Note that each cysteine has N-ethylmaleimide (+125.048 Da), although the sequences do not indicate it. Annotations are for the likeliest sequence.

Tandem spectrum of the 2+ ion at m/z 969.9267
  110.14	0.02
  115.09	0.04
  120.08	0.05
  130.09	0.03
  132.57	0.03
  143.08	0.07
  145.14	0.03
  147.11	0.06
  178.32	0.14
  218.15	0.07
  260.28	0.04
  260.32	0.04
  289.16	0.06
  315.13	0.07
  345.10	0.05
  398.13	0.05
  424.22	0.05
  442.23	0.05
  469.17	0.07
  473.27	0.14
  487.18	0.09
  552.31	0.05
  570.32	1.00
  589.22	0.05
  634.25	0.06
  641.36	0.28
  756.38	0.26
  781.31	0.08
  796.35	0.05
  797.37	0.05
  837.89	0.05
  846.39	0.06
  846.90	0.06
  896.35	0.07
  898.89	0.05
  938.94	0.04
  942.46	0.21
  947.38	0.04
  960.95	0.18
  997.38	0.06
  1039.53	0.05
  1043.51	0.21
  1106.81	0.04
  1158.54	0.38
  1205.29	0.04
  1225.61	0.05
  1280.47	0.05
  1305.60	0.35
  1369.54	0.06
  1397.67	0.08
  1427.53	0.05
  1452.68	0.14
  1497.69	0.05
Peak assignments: 115.09 a2; 120.08 Imm-F; 130.09 y1-NH3; 143.08 b2; 147.11 y1; 218.15 y2; 315.13 b4; 345.10 internal GDGD; 424.22 internal PPSAA; 469.17 b6-H2O; 473.27 y5; 487.18 b6; 552.31 y6-H2O; 570.32 y6; 634.25 b7; 641.36 y7; 756.38 y8; 781.31 b8; 898.89 y17++; 942.46 y9; 997.38 b10; 1043.51 y10; 1158.54 y11; 1280.47 b12-H2O; 1305.60 y12; 1369.54 b13; 1452.68 y13
Ranking: {"AAGDGDFFDTWDAPPSAAK": 0.99}
Modified residues: none; Elemental formula: C87H119N21O30; Calculated mass: 1937.8432 Da; Explained intensity: 73%; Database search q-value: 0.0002; Neutral mass: 1937.839 Da; Order not fixed by the main ion series: G3-D4, G5-D6, P15-A17

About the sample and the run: Species in the dataset: Yarrowia lipolytica and Rhodotorula toruloides. Conditions of this sample: strain: IFO0880; material: cells; method: label-free data-dependent acquisition, Orbitrap Fusion Lumos. Peptides were generated by digestion with trypsin. The technique used to fragment the peptides was HCD.